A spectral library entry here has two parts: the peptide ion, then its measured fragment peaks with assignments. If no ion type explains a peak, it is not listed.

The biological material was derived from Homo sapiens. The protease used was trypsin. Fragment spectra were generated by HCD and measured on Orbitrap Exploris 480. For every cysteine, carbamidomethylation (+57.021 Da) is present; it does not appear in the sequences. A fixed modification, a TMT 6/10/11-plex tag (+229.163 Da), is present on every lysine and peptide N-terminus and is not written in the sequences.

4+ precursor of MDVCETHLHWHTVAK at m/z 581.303
mass_to_charge = 110.071; intensity = 999; annotation = imm. H
mass_to_charge = 133.043; intensity = 156; annotation = imm. C(cam)
mass_to_charge = 159.091; intensity = 93; annotation = imm. W
mass_to_charge = 211.119; intensity = 27; annotation = internal-TH-CO
mass_to_charge = 221.102; intensity = 21; annotation = internal-TH-H2O
mass_to_charge = 223.155; intensity = 42; annotation = internal-HL-CO
mass_to_charge = 230.170; intensity = 237; annotation = tag ion
mass_to_charge = 239.114; intensity = 56; annotation = internal-TH
mass_to_charge = 251.151; intensity = 67; annotation = internal-HL
mass_to_charge = 296.150; intensity = 85; annotation = internal-HW-CO
mass_to_charge = 324.145; intensity = 119; annotation = internal-HW
mass_to_charge = 352.197; intensity = 18; annotation = internal-THL
mass_to_charge = 361.210; intensity = 26; annotation = b1
mass_to_charge = 376.276; intensity = 210; annotation = y1
mass_to_charge = 383.743; intensity = 68; annotation = y5-H2O 2+
mass_to_charge = 392.749; intensity = 20; annotation = y5 2+
mass_to_charge = 437.228; intensity = 36; annotation = internal-LHW
mass_to_charge = 447.313; intensity = 521; annotation = y2
mass_to_charge = 476.237; intensity = 291; annotation = b2
mass_to_charge = 476.781; intensity = 35; annotation = y6-H2O 2+
mass_to_charge = 542.742; intensity = 51; annotation = b7-H2O 2+
mass_to_charge = 545.306; intensity = 32; annotation = y7-H2O 2+
mass_to_charge = 546.382; intensity = 291; annotation = y3
mass_to_charge = 551.746; intensity = 175; annotation = b7 2+
mass_to_charge = 575.306; intensity = 204; annotation = b3
mass_to_charge = 577.051; intensity = 34; annotation = parent-NH3 4+
mass_to_charge = 577.298; intensity = 30; annotation = parent-NH3 4+ iso1
mass_to_charge = 601.852; intensity = 17; annotation = y8-H2O 2+
mass_to_charge = 602.341; intensity = 17; annotation = y8-NH3 2+
mass_to_charge = 608.287; intensity = 106; annotation = b8 2+
mass_to_charge = 629.423; intensity = 43; annotation = y4-H2O
mass_to_charge = 647.430; intensity = 267; annotation = y4
mass_to_charge = 667.811; intensity = 20; annotation = b9-H2O 2+
mass_to_charge = 676.817; intensity = 132; annotation = b9 2+
mass_to_charge = 707.340; intensity = 34; annotation = a4
mass_to_charge = 735.336; intensity = 108; annotation = b4
mass_to_charge = 766.477; intensity = 82; annotation = y5-H2O
mass_to_charge = 769.856; intensity = 37; annotation = b10 2+
mass_to_charge = 784.493; intensity = 94; annotation = y5
mass_to_charge = 836.382; intensity = 47; annotation = a5
mass_to_charge = 864.377; intensity = 163; annotation = b5
mass_to_charge = 937.426; intensity = 39; annotation = a6
mass_to_charge = 947.417; intensity = 71; annotation = b6-H2O
mass_to_charge = 952.558; intensity = 21; annotation = y6-H2O
mass_to_charge = 965.427; intensity = 199; annotation = b6
mass_to_charge = 970.570; intensity = 40; annotation = y6
mass_to_charge = 1074.497; intensity = 20; annotation = a7
mass_to_charge = 1102.486; intensity = 62; annotation = b7
mass_to_charge = 1107.632; intensity = 17; annotation = y7
mass_to_charge = 1215.569; intensity = 70; annotation = b8
Confidence: secure

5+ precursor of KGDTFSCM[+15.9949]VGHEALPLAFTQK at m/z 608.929
mass_to_charge = 110.071; intensity = 302; annotation = imm. H
mass_to_charge = 120.081; intensity = 999; annotation = imm. F
mass_to_charge = 183.149; intensity = 87; annotation = internal-LP-CO
mass_to_charge = 211.144; intensity = 95; annotation = internal-LP
mass_to_charge = 221.128; intensity = 47; annotation = internal-TF-CO
mass_to_charge = 230.114; intensity = 25; annotation = internal-TQ
mass_to_charge = 230.170; intensity = 148; annotation = tag ion
mass_to_charge = 231.114; intensity = 28; annotation = internal-TF-H2O
mass_to_charge = 244.158; intensity = 66; annotation = y2-NH3 2+
mass_to_charge = 249.123; intensity = 35; annotation = internal-TF
mass_to_charge = 252.671; intensity = 23; annotation = y2 2+
mass_to_charge = 267.108; intensity = 20; annotation = internal-HE
mass_to_charge = 282.180; intensity = 61; annotation = internal-ALP
mass_to_charge = 303.194; intensity = 67; annotation = y3 2+
mass_to_charge = 367.722; intensity = 52; annotation = y4-H2O 2+
mass_to_charge = 376.275; intensity = 606; annotation = y1
mass_to_charge = 380.240; intensity = 122; annotation = b3 2+
mass_to_charge = 395.170; intensity = 28; annotation = internal-GHEA
mass_to_charge = 430.765; intensity = 27; annotation = b4 2+
mass_to_charge = 486.320; intensity = 32; annotation = y2-H2O
mass_to_charge = 487.308; intensity = 184; annotation = y2-NH3
mass_to_charge = 504.334; intensity = 448; annotation = y2
mass_to_charge = 547.818; intensity = 42; annotation = b6 2+
mass_to_charge = 565.616; intensity = 230; annotation = b11 3+
mass_to_charge = 605.384; intensity = 398; annotation = y3
mass_to_charge = 627.831; intensity = 87; annotation = b7 2+
mass_to_charge = 632.311; intensity = 893; annotation = b13 3+
mass_to_charge = 670.004; intensity = 310; annotation = b14 3+
mass_to_charge = 701.347; intensity = 95; annotation = b8 2+
mass_to_charge = 734.440; intensity = 79; annotation = y4-H2O
mass_to_charge = 735.430; intensity = 24; annotation = y4-NH3
mass_to_charge = 750.881; intensity = 78; annotation = b9 2+
mass_to_charge = 752.450; intensity = 96; annotation = y4
mass_to_charge = 779.391; intensity = 155; annotation = b10 2+
mass_to_charge = 805.480; intensity = 50; annotation = y5-H2O
mass_to_charge = 823.487; intensity = 38; annotation = y5
mass_to_charge = 847.918; intensity = 29; annotation = b11 2+
mass_to_charge = 848.424; intensity = 38; annotation = b11 2+ iso1
mass_to_charge = 912.445; intensity = 49; annotation = b12 2+
mass_to_charge = 947.962; intensity = 73; annotation = b13 2+
mass_to_charge = 1004.509; intensity = 65; annotation = b14 2+
Confidence: secure

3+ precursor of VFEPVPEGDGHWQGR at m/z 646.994
mass_to_charge = 110.071; intensity = 212; annotation = imm. H
mass_to_charge = 120.081; intensity = 124; annotation = imm. F
mass_to_charge = 158.092; intensity = 23; annotation = y1-NH3
mass_to_charge = 172.087; intensity = 34; annotation = y3-NH3 2+
mass_to_charge = 175.119; intensity = 118; annotation = y1
mass_to_charge = 195.088; intensity = 34; annotation = internal-GH
mass_to_charge = 199.108; intensity = 89; annotation = internal-EP-CO
mass_to_charge = 227.102; intensity = 65; annotation = internal-EP
mass_to_charge = 230.170; intensity = 373; annotation = tag ion
mass_to_charge = 232.140; intensity = 33; annotation = y2
mass_to_charge = 301.244; intensity = 70; annotation = a1
mass_to_charge = 329.239; intensity = 179; annotation = b1
mass_to_charge = 342.173; intensity = 22; annotation = y5 2+
mass_to_charge = 360.200; intensity = 49; annotation = y3
mass_to_charge = 399.151; intensity = 26; annotation = internal-PEGD
mass_to_charge = 456.711; intensity = 19; annotation = y8 2+
mass_to_charge = 476.307; intensity = 242; annotation = b2
mass_to_charge = 512.225; intensity = 27; annotation = y9-H2O 2+
mass_to_charge = 546.279; intensity = 121; annotation = y4
mass_to_charge = 569.752; intensity = 60; annotation = y10 2+
mass_to_charge = 577.355; intensity = 94; annotation = a3
mass_to_charge = 593.228; intensity = 48; annotation = internal-PEGDGH
mass_to_charge = 605.350; intensity = 999; annotation = b3
mass_to_charge = 683.341; intensity = 43; annotation = y5
mass_to_charge = 702.403; intensity = 172; annotation = b4
mass_to_charge = 740.358; intensity = 252; annotation = y6
mass_to_charge = 773.478; intensity = 117; annotation = a5
mass_to_charge = 801.472; intensity = 132; annotation = b5
mass_to_charge = 855.382; intensity = 28; annotation = y7
mass_to_charge = 912.406; intensity = 181; annotation = y8
mass_to_charge = 1023.440; intensity = 22; annotation = y9-H2O
mass_to_charge = 1041.449; intensity = 113; annotation = y9
mass_to_charge = 1120.492; intensity = 34; annotation = y10-H2O
mass_to_charge = 1121.491; intensity = 36; annotation = y10-H2O iso1
mass_to_charge = 1138.501; intensity = 353; annotation = y10
Confidence: secure

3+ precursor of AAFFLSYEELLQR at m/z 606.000
mass_to_charge = 120.081; intensity = 862; annotation = imm. F
mass_to_charge = 136.076; intensity = 783; annotation = imm. Y
mass_to_charge = 175.119; intensity = 205; annotation = y1
mass_to_charge = 230.170; intensity = 310; annotation = tag ion
mass_to_charge = 259.094; intensity = 115; annotation = internal-EE
mass_to_charge = 286.152; intensity = 108; annotation = y2-NH3
mass_to_charge = 303.178; intensity = 159; annotation = y2
mass_to_charge = 372.243; intensity = 346; annotation = b2
mass_to_charge = 399.238; intensity = 96; annotation = y3-NH3
mass_to_charge = 416.263; intensity = 153; annotation = y3
mass_to_charge = 491.318; intensity = 144; annotation = a3
mass_to_charge = 519.314; intensity = 999; annotation = b3
mass_to_charge = 529.347; intensity = 215; annotation = y4
mass_to_charge = 638.386; intensity = 177; annotation = a4
mass_to_charge = 658.388; intensity = 316; annotation = y5
mass_to_charge = 666.382; intensity = 894; annotation = b4
mass_to_charge = 769.418; intensity = 95; annotation = y6-H2O
mass_to_charge = 779.472; intensity = 188; annotation = b5
mass_to_charge = 787.430; intensity = 340; annotation = y6
mass_to_charge = 848.485; intensity = 235; annotation = b6-H2O
mass_to_charge = 866.501; intensity = 155; annotation = b6
mass_to_charge = 950.489; intensity = 150; annotation = y7
mass_to_charge = 1037.516; intensity = 253; annotation = y8
Confidence: secure

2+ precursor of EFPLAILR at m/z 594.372
mass_to_charge = 120.080; intensity = 958; annotation = imm. F
mass_to_charge = 175.119; intensity = 999; annotation = y1
mass_to_charge = 230.171; intensity = 834; annotation = tag ion
mass_to_charge = 271.177; intensity = 240; annotation = y2-NH3
mass_to_charge = 359.212; intensity = 479; annotation = b1
mass_to_charge = 506.282; intensity = 472; annotation = b2
mass_to_charge = 682.465; intensity = 308; annotation = y6
mass_to_charge = 716.415; intensity = 202; annotation = b4
mass_to_charge = 787.458; intensity = 898; annotation = b5
mass_to_charge = 829.532; intensity = 301; annotation = y7
mass_to_charge = 900.523; intensity = 135; annotation = b6
Confidence: secure